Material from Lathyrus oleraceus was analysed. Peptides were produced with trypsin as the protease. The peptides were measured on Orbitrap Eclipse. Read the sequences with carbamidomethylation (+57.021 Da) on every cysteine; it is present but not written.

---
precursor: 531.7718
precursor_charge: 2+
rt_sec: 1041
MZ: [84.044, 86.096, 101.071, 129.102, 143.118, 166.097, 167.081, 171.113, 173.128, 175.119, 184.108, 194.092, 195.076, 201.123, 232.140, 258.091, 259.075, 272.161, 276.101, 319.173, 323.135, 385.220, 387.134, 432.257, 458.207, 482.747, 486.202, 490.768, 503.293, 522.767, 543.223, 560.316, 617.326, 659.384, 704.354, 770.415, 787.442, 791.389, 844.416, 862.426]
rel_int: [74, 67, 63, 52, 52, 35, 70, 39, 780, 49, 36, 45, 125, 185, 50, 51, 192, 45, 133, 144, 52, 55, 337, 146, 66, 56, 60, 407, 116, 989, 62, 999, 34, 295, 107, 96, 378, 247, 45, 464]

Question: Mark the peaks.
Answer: y1 +R 175.119; y2 +G 232.140; y3 +S 319.173; y4 +L 432.257; y5 +A 503.293; y6 +G 560.316; y7 +V 659.384; y8 +Q 787.442; b2 +QM(ox) 276.101; y8-NH3 770.415; y8-H2O^2 385.220; b2-H2O 258.091; b2-NH3 259.075; b3-NH3 387.134; b4-NH3 486.202; b5-NH3 543.223; a1 101.071; parent-H2O^2 522.767; internal LS-CO 173.128; internal LS 201.123; internal ALS 272.161; imm(Q-NH3) 84.044; imm(L/I) 86.096

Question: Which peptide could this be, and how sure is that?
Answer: QM(ox)QVGALSGR [99%]